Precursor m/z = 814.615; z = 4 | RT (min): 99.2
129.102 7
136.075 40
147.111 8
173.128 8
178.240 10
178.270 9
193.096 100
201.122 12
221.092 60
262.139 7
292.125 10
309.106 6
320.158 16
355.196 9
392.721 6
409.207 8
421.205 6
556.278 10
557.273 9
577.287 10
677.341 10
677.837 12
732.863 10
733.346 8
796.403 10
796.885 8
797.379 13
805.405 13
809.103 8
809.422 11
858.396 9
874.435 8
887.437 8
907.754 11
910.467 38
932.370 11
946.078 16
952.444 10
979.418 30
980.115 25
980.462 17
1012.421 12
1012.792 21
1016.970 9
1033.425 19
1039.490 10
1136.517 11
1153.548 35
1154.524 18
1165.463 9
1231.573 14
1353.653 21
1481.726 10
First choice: GYVTDMQHYQEMYQQSINEPEKFFDK - 99%
Modified residues: none
Chemical formula: C145H207N35O47S2
Monoisotopic mass: 3254.4325 Da
Matched intensity: 65%
Bond coverage: 15 of 25
Neutral mass: 3254.431 Da
Order not shown by the fragments: G1-Y2, D5-Q10, M12-Y13, S16-I17, P20-K22
Peak annotations:
147.111 → y_1
262.139 → y_2
409.207 → y_3
556.278 → y_4
910.467 → y_7
1039.490 → y_8
1153.548 → y_9
577.287 → y_9++
1353.653 → y_11
677.341 → y_11++
1481.726 → y_12
805.405 → y_13++
952.444 → y_15++
1016.970 → y_16++
979.418 → y_23+++
221.092 → b_2
320.158 → b_3
421.205 → b_4
129.102 → y_1-H2O
796.403 → y_6-NH3
1136.517 → y_9-NH3
732.863 → y_12-NH3++
796.885 → y_13-NH3++
193.096 → a_2
173.128 → internal VT-CO
201.122 → internal VT
355.196 → internal PEK
136.075 → immonium Y
677.837 → y_11++ isotope

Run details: Experimental condition: organism: Saccharomyces cerevisiae. Digest: trypsin. Acquired with HCD fragmentation.